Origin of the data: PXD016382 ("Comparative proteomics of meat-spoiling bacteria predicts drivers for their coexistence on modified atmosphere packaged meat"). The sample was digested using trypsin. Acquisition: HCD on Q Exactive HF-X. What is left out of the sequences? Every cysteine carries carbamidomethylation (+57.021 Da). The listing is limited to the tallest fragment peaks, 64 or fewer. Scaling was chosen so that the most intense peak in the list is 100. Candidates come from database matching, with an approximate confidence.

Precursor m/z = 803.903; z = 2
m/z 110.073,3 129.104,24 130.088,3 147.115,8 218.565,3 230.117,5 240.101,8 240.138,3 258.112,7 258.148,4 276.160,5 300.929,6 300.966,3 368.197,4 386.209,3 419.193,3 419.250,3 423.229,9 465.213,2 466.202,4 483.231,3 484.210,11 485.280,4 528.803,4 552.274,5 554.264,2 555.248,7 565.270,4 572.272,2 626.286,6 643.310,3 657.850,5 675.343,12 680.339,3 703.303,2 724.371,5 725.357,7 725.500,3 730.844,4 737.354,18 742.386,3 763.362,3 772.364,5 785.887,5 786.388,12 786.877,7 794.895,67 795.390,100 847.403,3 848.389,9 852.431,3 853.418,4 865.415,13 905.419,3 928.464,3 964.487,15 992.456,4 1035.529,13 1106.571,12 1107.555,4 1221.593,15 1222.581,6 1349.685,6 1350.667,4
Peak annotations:
y(1)-H2O 129.104
y(1)-NH3 130.088
y(1) 147.115
a(2) 230.117
b(2)-H2O 240.101
b(2) 258.112
y(2)-H2O 258.148
y(2) 276.160
b(3)-H2O 368.197
b(3) 386.209
y(3) 423.229
b(4)-H2O 483.231
b(4)-NH3 484.210
y(4) 552.274
b(5)-H2O 554.264
b(5)-NH3 555.248
b(5) 572.272
b(6)-NH3 626.286
b(6) 643.310
y(12)++ 675.343
y(5) 680.339
b(7)-H2O 724.371
b(7)-NH3 725.357
b(13)++ 730.844
y(6) 737.354
b(7) 742.386
parent-H2O++ 794.895
parent-NH3++ 795.390
y(7)-H2O 847.403
y(7)-NH3 848.389
b(8)-H2O 852.431
b(8)-NH3 853.418
y(7) 865.415
y(8) 964.487
y(9) 1035.529
y(10) 1106.571
y(11) 1221.593
y(12) 1349.685
Peptide: QEKDAAVQGQEFEK
Confidence in the match: confident
Theoretical neutral mass: 1605.7635 Da | Intensity explained: 80% | Cleavages seen: 12 of 13 | Precursor neutral mass: 1605.791 Da